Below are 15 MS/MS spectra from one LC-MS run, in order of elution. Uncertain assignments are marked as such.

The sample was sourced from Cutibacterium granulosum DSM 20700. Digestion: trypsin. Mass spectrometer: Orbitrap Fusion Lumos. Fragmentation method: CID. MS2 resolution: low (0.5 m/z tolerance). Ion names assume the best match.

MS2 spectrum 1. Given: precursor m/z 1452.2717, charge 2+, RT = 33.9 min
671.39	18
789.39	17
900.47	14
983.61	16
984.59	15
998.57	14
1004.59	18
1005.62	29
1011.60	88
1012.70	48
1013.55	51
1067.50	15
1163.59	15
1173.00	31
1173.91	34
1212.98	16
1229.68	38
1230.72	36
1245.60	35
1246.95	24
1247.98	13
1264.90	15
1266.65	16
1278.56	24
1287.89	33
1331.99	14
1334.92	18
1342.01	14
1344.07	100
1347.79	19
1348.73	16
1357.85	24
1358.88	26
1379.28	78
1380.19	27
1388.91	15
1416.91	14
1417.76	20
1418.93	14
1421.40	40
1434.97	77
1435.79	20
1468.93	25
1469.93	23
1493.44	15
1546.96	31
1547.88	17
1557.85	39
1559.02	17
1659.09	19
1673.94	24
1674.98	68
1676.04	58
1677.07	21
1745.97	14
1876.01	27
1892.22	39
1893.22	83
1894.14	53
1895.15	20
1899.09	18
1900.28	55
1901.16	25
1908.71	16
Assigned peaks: 1004.59 [y9], 1229.68 [y11 +PQ], 1357.85 [y12 +K], 1557.85 [y14 +AQ(deam)], 1659.09 [y15 +T], 1893.22 [y17 +PH], 1331.99 [y24 2+], 1011.60 [b9], 1245.60 [b11 +PH], 1417.76 [b13 +TA], 1546.96 [b14 +Q(deam)], 1674.98 [b15 +K], 1900.28 [b17 +PQ], 1173.00 [b21 2+], 1344.07 [b24 2+ +TQI], 1379.28 [b25 2+ +A], 1468.93 [y13-H2O], 1876.01 [y17-NH3], 983.61 [a9], 1012.70 [b9 isotope], 1230.72 [y11 isotope], 1418.93 [b13 isotope], 1469.93 [y13-H2O isotope], 1547.88 [b14 isotope], 1559.02 [y14 isotope], 1676.04 [b15 isotope], 1894.14 [y17 isotope], 1901.16 [b17 isotope]
Best match: LKVYSGPEHPHTAQ(deam)KPQPYAITQIAQ
Posterior probability: 0.70
Measured neutral mass: 2902.529 Da

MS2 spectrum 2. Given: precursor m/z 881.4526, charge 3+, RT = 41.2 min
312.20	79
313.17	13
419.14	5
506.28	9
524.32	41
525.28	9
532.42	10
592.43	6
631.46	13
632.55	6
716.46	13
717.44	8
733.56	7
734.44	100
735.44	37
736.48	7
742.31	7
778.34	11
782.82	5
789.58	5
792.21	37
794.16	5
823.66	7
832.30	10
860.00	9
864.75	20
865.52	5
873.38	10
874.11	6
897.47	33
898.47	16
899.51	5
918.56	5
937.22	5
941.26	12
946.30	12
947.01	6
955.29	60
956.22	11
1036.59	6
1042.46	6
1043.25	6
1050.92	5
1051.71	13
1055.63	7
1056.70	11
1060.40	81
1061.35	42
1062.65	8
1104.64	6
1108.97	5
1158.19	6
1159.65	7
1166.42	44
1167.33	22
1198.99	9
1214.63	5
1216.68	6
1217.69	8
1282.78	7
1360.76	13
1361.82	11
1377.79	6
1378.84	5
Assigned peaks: 312.20 [y2 +HR], 524.32 [y4 +PN(deam)], 734.44 [y6 +PI], 897.47 [y7 +Y], 1159.65 [y9 +VY], 1216.68 [y10 +G], 1360.76 [y12 +GS], 1198.99 [y21 2+], 419.14 [b4], 532.42 [b5 +L], 789.58 [b7 +KE], 918.56 [b8 +E], 1055.63 [b9 +H], 592.43 [b10 2+ +Q], 1282.78 [b11 +V], 792.21 [b15 2+], 873.38 [b16 2+ +Y], 955.29 [b17 2+ +Y], 1166.42 [b21 2+], 506.28 [y4-H2O], 716.46 [y6-H2O], 1042.46 [y8-H2O], 864.75 [b16-H2O 2+], 946.30 [b17-H2O 2+], 1060.40 [b19 2+ or y8], 525.28 [y4 isotope], 735.44 [y6 isotope], 898.47 [y7 isotope], 1361.82 [y12 isotope]
Best match: FVTALKEEHQVGSGVYYPIPN(deam)HR
Posterior probability: 0.95
Explained intensity: 69%
Measured neutral mass: 2641.336 Da

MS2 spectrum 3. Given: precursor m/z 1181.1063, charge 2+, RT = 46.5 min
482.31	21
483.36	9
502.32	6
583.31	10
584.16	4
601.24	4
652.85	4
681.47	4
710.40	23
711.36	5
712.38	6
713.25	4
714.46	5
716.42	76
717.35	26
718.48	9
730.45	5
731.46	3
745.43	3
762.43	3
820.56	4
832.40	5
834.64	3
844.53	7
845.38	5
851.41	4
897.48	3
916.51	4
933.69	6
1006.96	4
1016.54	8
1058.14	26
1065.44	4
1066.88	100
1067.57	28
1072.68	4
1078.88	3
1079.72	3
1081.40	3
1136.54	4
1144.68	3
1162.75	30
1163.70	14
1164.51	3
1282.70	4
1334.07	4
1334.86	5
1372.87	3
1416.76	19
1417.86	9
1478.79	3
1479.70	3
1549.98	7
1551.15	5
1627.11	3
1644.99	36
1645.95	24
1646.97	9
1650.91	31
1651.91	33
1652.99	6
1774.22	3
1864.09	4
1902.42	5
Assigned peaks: 716.42 [y7], 1282.70 [y13], 1549.98 [y16 +PVA], 1650.91 [y17 +T], 1066.88 [y21 2+], 710.40 [b6], 1644.99 [b16], 711.36 [b6 isotope], 717.35 [y7 isotope], 1551.15 [y16 isotope], 1645.95 [b16 isotope], 1651.91 [y17 isotope]
Best match: IDIRPDTPVAPGTPVDGAQPGMR isolated at M+1
Posterior probability: 0.45
Also possible: IDIRPDTPVAPGTPVDGAQ(deam)PGMR - 0.05
Measured neutral mass: 2360.198 Da (M+1 peak)

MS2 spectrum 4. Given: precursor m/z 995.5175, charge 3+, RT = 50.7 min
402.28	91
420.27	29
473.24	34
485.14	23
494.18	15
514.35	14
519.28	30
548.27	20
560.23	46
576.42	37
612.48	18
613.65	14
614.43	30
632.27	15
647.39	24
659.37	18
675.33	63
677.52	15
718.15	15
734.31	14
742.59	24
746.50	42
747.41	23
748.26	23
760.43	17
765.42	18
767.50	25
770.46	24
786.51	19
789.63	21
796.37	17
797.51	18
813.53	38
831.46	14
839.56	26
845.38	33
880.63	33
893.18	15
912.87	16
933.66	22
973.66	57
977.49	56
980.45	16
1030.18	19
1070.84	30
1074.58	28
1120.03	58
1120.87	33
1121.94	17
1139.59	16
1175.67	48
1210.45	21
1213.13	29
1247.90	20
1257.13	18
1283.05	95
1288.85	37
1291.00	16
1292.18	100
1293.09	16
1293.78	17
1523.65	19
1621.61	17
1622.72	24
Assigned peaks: 402.28 [y4], 473.24 [y5 +A], 560.23 [y6 +S], 675.33 [y7 +D], 746.50 [y8 +A], 845.38 [y9 +V], 973.66 [y10 +Q], 1074.58 [y11 +T], 1175.67 [y12 +T], 1288.85 [y13 +I], 770.46 [b8], 1070.84 [b22 2+], 1120.03 [b23 2+ +V], 1213.13 [b25 2+ +AD], 1292.18 [b27 2+ +SA], 1247.90 [b26-H2O 2+], 747.41 [y8 isotope]
Best match: SAPDVDGKPALSVAN(deam)SSVITTQVADSAPSAK
Posterior probability: 0.70
Also possible: SAPDVDGKPALSVANSSVITTQVADSAPSAK isolated at M+1 - 0.20
Measured neutral mass: 2983.531 Da

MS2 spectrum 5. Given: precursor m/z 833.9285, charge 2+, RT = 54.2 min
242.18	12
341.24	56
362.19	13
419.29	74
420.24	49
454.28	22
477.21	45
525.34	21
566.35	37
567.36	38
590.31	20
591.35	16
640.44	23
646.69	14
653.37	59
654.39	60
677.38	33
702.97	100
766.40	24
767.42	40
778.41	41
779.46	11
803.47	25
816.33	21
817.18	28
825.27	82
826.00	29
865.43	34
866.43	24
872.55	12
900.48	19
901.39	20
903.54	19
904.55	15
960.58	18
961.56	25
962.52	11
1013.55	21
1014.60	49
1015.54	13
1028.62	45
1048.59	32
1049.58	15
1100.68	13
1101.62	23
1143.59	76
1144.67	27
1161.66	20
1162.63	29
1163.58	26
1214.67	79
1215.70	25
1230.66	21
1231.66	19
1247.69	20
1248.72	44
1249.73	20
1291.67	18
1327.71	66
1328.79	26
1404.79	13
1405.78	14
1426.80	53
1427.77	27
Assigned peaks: 419.29 [y3 +PFR], 566.35 [y4 +F], 653.37 [y5 +S], 766.40 [y6 +L], 903.54 [y7 +H], 960.58 [y8 +G], 1162.63 [y10 +N(deam)S], 1291.67 [y11 +E], 1404.79 [y12 +L], 702.97 [y12 2+], 901.39 [b8], 1014.60 [b9 +L], 1101.62 [b10 +S], 1248.72 [b11 +F], 1230.66 [b11-H2O], 1327.71 [b12-H2O], 825.27 [precursor-H2O 2+], 1015.54 [b9 isotope], 1163.58 [y10 isotope], 1231.66 [b11-H2O isotope], 1249.73 [b11 isotope], 1328.79 [b12-H2O isotope], 1405.78 [y12 isotope]
Best match: YVLEN(deam)SGHLSFPFR
Posterior probability: 0.80
Also possible: YVLENSGHLSFPFR isolated at M+1 - 0.10
Measured neutral mass: 1665.842 Da

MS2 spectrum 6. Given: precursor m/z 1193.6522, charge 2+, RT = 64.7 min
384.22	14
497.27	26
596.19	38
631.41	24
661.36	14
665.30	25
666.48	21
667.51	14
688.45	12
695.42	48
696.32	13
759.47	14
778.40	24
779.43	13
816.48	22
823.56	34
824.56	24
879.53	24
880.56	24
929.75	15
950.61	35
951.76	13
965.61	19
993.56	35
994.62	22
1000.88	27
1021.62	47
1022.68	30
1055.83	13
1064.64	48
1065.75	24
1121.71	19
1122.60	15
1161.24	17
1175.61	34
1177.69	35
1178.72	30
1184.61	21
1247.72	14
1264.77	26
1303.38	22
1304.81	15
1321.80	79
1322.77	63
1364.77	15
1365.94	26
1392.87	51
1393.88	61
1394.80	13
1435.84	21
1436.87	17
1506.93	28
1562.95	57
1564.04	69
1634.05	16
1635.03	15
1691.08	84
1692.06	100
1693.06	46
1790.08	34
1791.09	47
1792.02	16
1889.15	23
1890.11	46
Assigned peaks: 665.30 [y6], 778.40 [y7 +L], 879.53 [y8 +T], 950.61 [y9 +A], 1021.62 [y10 +A], 1177.69 [y12 +GV], 1264.77 [y13 +S], 1321.80 [y14 +G], 661.36 [y14 2+], 1392.87 [y15 +A], 1562.95 [y17 +GL], 1634.05 [y18 +A], 1691.08 [y19 +G], 1790.08 [y20 +V], 1889.15 [y21 +V], 384.22 [b3 +M(ox)HV], 497.27 [b4 +I], 695.42 [b6 +VV], 823.56 [b8 +GA], 880.56 [b9 +G], 993.56 [b10 +L], 1064.64 [b11 +A], 1121.71 [b12 +G], 1364.77 [b15 +SGV], 1435.84 [b16 +A], 1506.93 [b17 +A], 1304.81 [y14-NH3], 965.61 [a10], 1247.72 [b14-H2O or y13-NH3], 696.32 [b6 isotope], 779.43 [y7 isotope], 951.76 [y9 isotope], 994.62 [b10 isotope], 1022.68 [y10 isotope], 1065.75 [b11 isotope], 1122.60 [b12 isotope], 1178.72 [y12 isotope], 1322.77 [y14 isotope], 1436.87 [b16 isotope], 1564.04 [y17 isotope], 1635.03 [y18 isotope], 1692.06 [y19 isotope], 1791.09 [y20 isotope]
Best match: M(ox)HVIVVGAGLAGSGVAATLGQLGYK isolated at M+1
Posterior probability: 0.98
Explained intensity: 73%
Measured neutral mass: 2385.290 Da (M+1 peak)

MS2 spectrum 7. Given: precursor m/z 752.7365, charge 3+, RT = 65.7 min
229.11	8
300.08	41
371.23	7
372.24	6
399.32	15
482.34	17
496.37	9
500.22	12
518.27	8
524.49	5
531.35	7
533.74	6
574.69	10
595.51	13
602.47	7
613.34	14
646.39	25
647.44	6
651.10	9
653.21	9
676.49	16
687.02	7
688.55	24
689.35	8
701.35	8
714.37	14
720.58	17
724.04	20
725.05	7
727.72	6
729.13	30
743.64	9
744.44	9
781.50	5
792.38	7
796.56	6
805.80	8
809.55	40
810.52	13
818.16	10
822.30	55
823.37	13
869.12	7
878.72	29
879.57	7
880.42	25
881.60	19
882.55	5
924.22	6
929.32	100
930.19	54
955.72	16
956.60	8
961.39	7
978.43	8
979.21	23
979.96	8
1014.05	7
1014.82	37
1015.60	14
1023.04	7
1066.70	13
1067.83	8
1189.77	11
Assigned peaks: 518.27 [y4], 646.39 [y6 +GA], 809.55 [y7 +Y], 880.42 [y8 +A], 1066.70 [y9 +W], 533.74 [y9 2+], 602.47 [y10 2+ +H], 651.10 [y11 2+ +P], 729.13 [y12 2+ +R], 822.30 [y13 2+ +W], 878.72 [y14 2+ +L], 929.32 [y15 2+ +T], 978.43 [y16 2+ +V], 1014.05 [y17 2+ +A], 676.49 [y17 3+], 714.37 [y18 3+ +I], 229.11 [b2 +DI], 300.08 [b3 +A], 399.32 [b4 +V], 613.34 [b6 +TL], 955.72 [b8 +WR], 1189.77 [b10 +PH], 688.55 [b11 2+ +W], 724.04 [b12 2+ +A], 805.80 [b13 2+ +Y], 792.38 [y7-NH3], 482.34 [b5-H2O], 781.50 [b7-H2O], 796.56 [b13-H2O 2+], 500.22 [b5 or y4-H2O], 595.51 [b10 2+ or b6-H2O], 647.44 [y6 isotope], 810.52 [y7 isotope], 956.60 [b8 isotope], 1067.83 [y9 isotope]
Best match: DIAVTLWRPHWAYGAFPVR isolated at M+1
Posterior probability: 0.99
Explained intensity: 66%
Measured neutral mass: 2255.188 Da (M+1 peak)

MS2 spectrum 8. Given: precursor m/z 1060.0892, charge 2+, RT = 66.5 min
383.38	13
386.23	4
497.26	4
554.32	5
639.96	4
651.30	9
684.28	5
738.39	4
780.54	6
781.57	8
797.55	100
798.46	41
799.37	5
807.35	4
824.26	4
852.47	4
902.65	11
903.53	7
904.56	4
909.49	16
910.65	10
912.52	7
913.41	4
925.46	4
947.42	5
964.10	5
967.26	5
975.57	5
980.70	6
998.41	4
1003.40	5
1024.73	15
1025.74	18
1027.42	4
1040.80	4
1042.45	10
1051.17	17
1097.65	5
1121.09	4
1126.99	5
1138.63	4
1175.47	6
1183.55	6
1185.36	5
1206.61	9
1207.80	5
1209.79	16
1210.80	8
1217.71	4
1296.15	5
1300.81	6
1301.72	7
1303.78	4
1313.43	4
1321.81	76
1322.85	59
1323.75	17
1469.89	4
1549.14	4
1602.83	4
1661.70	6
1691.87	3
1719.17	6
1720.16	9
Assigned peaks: 684.28 [y6], 797.55 [y7 +L], 912.52 [y8 +D], 1025.74 [y9 +L], 1138.63 [y10 +L], 1209.79 [y11 +A], 651.30 [b7], 909.49 [b9 +EE], 980.70 [b10 +A], 1206.61 [b12 +LL], 1321.81 [b13 +D], 1719.17 [b17], 383.38 [y3-NH3], 497.26 [y4-NH3], 554.32 [y5-NH3], 1303.78 [b13-H2O], 798.46 [y7 isotope], 910.65 [b9 isotope], 913.41 [y8 isotope], 1207.80 [b12 isotope], 1210.80 [y11 isotope], 1322.85 [b13 isotope]
Best match: IGPGLGREEALLDLLGNPQR isolated at M+1
Posterior probability: 0.99
Explained intensity: 63%
Measured neutral mass: 2118.164 Da (M+1 peak)

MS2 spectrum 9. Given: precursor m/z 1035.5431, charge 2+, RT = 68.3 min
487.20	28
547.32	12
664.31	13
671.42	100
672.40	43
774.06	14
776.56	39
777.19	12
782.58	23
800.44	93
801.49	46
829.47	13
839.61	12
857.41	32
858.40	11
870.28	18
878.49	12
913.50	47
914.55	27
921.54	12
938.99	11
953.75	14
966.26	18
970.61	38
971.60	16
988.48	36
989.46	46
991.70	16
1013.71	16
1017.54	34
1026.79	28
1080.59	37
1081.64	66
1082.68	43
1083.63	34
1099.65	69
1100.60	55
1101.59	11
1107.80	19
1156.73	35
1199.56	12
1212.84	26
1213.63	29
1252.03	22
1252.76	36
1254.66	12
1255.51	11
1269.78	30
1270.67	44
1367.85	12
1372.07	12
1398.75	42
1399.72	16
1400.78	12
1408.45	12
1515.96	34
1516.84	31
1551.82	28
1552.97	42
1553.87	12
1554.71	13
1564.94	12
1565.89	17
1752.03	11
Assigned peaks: 487.20 [y5], 671.42 [y7 +PS], 800.44 [y8 +E], 913.50 [y9 +L], 1099.65 [y10 +W], 1212.84 [y11 +L], 1515.96 [y14 +GM(ox)V], 857.41 [b9], 970.61 [b10 +L], 1156.73 [b11 +W], 1269.78 [b12 +L], 1398.75 [b13 +E], 839.61 [b9-H2O], 1252.76 [b12-NH3], 1564.94 [b15-H2O], 1565.89 [b15-NH3], 829.47 [a9], 672.40 [y7 isotope], 801.49 [y8 isotope], 858.40 [b9 isotope], 914.55 [y9 isotope], 971.60 [b10 isotope], 1100.60 [y10 isotope], 1399.72 [b13 isotope], 1516.84 [y14 isotope]
Best match: IAAGQLGM(ox)VLWLEPSPAGDK isolated at M+1
Posterior probability: 0.90
Explained intensity: 51%
Measured neutral mass: 2069.072 Da (M+1 peak)

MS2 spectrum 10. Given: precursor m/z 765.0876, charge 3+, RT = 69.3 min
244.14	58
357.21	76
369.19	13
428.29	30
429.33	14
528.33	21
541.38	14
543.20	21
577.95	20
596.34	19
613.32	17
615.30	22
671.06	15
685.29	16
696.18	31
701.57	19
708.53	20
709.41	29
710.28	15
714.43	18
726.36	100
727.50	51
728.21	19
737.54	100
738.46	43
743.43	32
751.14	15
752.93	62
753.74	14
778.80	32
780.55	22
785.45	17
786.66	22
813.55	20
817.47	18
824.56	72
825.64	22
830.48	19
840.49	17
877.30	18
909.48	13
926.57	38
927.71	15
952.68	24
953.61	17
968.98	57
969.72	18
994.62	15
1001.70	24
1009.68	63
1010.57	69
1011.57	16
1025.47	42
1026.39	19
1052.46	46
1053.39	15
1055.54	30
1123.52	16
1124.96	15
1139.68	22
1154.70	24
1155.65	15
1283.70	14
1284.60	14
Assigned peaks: 244.14 [y2 +PK], 357.21 [y3 +L], 428.29 [y4 +A], 541.38 [y5 +L], 737.54 [y7 +PV], 824.56 [y8 +S], 953.61 [y9 +Q(deam)], 1010.57 [y10 +G], 1139.68 [y11 +E], 613.32 [b5], 726.36 [b6 +L], 813.55 [b7 +S], 926.57 [b8 +I], 1055.54 [b9 +E], 1154.70 [b10 +V], 577.95 [b10 2+], 1283.70 [b11 +E], 671.06 [b12 2+ +G], 778.80 [b14 2+ +Q(deam)S], 968.98 [b18 2+], 1025.47 [b19 2+ +L], 952.68 [y18-H2O 2+], 596.34 [b5-NH3], 709.41 [b6-NH3], 909.48 [b8-NH3], 785.45 [a7], 710.28 [b6-NH3 isotope], 727.50 [b6 isotope], 738.46 [y7 isotope], 825.64 [y8 isotope], 927.71 [b8 isotope], 1011.57 [y10 isotope], 1155.65 [b10 isotope], 1284.60 [b11 isotope]
Best match: QENQLLSIEVEGQ(deam)SPVLALPK
Posterior probability: 0.45
Also possible: QENQLLSIEVEGQSPVLALPK isolated at M+1 - 0.45
Measured neutral mass: 2292.241 Da

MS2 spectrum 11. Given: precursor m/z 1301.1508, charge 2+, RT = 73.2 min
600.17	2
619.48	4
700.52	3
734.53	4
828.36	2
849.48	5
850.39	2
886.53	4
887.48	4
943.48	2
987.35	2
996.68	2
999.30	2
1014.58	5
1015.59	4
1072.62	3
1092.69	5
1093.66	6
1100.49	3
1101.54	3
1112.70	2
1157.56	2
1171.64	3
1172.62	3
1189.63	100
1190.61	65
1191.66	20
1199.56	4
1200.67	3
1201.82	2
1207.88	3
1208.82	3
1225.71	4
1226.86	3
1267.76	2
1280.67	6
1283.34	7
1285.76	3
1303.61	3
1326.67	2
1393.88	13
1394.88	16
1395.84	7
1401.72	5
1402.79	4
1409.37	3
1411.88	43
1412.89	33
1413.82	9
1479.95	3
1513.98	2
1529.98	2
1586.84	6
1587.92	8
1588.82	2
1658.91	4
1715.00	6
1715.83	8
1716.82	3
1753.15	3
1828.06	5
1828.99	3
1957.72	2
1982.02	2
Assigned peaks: 619.48 [y6], 734.53 [y7 +D], 849.48 [y8 +D], 1092.69 [y10 +GW], 1189.63 [y11 +P], 1401.72 [y13 +VI], 1529.98 [y14 +Q], 1586.84 [y15 +G], 1715.00 [y17 +GA], 1828.06 [y18 +L], 1207.88 [y23 2+], 886.53 [b8], 943.48 [b9 +G], 1014.58 [b10 +A], 1199.56 [b12 +GQ], 1411.88 [b14 +VI], 1982.02 [b19], 1285.76 [y12-NH3], 996.68 [b10-H2O], 1280.67 [b13-H2O], 1393.88 [b14-H2O], 1394.88 [b14-NH3], 850.39 [y8 isotope], 1015.59 [b10 isotope], 1190.61 [y11 isotope], 1200.67 [b12 isotope], 1395.84 [b14-NH3 isotope], 1402.79 [y13 isotope], 1412.89 [b14 isotope], 1587.92 [y15 isotope], 1828.99 [y18 isotope]
Best match: GEPLTFQLGAGQVIPGWDDGVQGMK isolated at M+1
Posterior probability: 0.99
Explained intensity: 75%
Measured neutral mass: 2600.287 Da (M+1 peak)

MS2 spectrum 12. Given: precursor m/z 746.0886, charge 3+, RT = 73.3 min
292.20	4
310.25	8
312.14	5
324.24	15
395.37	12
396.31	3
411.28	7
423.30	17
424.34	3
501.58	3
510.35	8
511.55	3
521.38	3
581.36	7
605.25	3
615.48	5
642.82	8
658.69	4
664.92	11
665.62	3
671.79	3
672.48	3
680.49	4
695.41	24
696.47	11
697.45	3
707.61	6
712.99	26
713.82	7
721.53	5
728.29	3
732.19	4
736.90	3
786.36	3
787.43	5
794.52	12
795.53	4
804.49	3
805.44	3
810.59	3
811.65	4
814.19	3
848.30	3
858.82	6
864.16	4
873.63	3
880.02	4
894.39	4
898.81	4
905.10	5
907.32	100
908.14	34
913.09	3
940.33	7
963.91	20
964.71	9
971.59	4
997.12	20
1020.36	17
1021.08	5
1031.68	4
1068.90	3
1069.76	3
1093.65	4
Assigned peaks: 312.14 [y2 +HR], 411.28 [y3 +V], 510.35 [y4 +V], 581.36 [y5 +A], 695.41 [y6 +N], 794.52 [y7 +V], 1093.65 [y10 +EGL], 907.32 [y16 2+], 963.91 [y17 2+ +L], 1020.36 [y18 2+ +I], 310.25 [b3 +VPI], 423.30 [b4 +L], 664.92 [b12 2+], 721.53 [b13 2+ +L], 913.09 [b17 2+], 292.20 [b3-H2O], 395.37 [a4], 424.34 [b4 isotope], 511.55 [y4 isotope], 696.47 [y6 isotope], 795.53 [y7 isotope]
Best match: VPILPHDAWLEGLVNAVVHR isolated at M+1
Posterior probability: 0.85
Also possible: VPILPHDAWLEGLVN(deam)AVVHR - 0.15
Explained intensity: 53%
Measured neutral mass: 2235.244 Da (M+1 peak)

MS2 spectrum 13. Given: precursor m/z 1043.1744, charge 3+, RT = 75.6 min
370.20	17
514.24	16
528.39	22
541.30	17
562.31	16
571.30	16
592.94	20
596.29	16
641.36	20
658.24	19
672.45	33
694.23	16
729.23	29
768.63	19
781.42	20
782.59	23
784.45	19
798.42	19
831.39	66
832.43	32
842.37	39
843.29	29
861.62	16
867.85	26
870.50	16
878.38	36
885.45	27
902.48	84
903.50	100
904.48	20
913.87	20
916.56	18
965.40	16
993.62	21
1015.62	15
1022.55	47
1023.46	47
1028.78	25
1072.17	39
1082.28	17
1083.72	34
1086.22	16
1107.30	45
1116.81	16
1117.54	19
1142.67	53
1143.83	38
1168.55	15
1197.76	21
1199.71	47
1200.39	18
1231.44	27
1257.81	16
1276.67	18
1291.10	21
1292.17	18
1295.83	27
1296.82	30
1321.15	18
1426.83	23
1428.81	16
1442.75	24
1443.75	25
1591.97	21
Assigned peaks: 1199.71 [y10], 993.62 [y17 2+], 1107.30 [y20 2+ +AVG], 1142.67 [y21 2+ +A], 1291.10 [y24 2+ +IAL], 658.24 [b5], 729.23 [b6 +A], 842.37 [b7 +L], 1083.72 [b10 +AAV], 1426.83 [b14]
Best match: WDGWIALAAVGQASEEELDAELDRDHTK isolated at M+2
Posterior probability: 0.80
Also possible: WDGWIALAAVGQ(deam)ASEEELDAELDRDHTK isolated at M+1 - 0.10
Measured neutral mass: 3126.501 Da (M+2 peak)

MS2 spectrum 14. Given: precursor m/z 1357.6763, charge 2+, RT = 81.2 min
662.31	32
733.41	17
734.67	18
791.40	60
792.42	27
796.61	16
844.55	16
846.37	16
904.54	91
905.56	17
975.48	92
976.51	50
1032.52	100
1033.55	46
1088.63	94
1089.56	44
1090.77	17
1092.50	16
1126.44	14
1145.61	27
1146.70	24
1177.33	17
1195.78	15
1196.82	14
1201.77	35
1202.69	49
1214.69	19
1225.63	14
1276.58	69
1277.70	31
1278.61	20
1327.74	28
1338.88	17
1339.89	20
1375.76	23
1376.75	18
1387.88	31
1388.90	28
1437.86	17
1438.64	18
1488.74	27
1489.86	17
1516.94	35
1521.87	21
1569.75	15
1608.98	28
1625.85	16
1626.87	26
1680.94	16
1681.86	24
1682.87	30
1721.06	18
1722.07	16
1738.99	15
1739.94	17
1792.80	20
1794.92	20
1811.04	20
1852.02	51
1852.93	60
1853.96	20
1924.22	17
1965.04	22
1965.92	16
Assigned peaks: 662.31 [y6], 791.40 [y7 +E], 904.54 [y8 +L], 975.48 [y9 +A], 1088.63 [y10 +L], 1201.77 [y11 +I], 1387.88 [y12 +W], 1516.94 [y13 +E], 1794.92 [y15 +DY], 1852.02 [y16 +G], 1965.04 [y17 +L], 1625.85 [b15], 1738.99 [b16 +L], 844.55 [b9-H2O], 792.42 [y7 isotope], 905.56 [y8 isotope], 976.51 [y9 isotope], 1089.56 [y10 isotope], 1388.90 [y12 isotope], 1739.94 [b16 isotope], 1852.93 [y16 isotope], 1965.92 [y17 isotope]
Best match: ASTLASFALGDYEWILALEGDDLSR isolated at M+1
Posterior probability: 0.99
Explained intensity: 46%
Measured neutral mass: 2713.338 Da (M+1 peak)

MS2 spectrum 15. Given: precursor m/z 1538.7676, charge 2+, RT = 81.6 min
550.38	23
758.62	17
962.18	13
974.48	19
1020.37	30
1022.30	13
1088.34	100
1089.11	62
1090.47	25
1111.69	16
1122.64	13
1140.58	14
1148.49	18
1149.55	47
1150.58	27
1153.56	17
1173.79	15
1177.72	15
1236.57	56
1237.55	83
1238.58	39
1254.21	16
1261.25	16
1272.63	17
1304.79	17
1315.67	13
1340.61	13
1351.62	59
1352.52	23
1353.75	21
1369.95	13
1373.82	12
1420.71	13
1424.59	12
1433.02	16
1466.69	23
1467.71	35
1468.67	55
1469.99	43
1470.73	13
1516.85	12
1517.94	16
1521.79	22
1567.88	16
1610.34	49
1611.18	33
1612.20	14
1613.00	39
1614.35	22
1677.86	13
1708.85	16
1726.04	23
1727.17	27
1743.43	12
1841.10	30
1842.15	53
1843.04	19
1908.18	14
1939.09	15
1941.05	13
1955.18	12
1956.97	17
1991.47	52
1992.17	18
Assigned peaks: 758.62 [y8], 1369.95 [y15], 1726.04 [y18 +DIQ], 1841.10 [y19 +D], 550.38 [b4], 974.48 [b7 +YC(cam)T], 1236.57 [b9 +FN(deam)], 1351.62 [b10 +D], 1466.69 [b11 +D], 1939.09 [y20-NH3], 1352.52 [b10 isotope], 1727.17 [y18 isotope]
Best match: YRDDYC(cam)TFN(deam)DDIQGTAAVVLAALVSAVK
Posterior probability: 0.60
Also possible: YRDDYC(cam)TFNDDIQGTAAVVLAALVSAVK isolated at M+1 - 0.05
Measured neutral mass: 3075.521 Da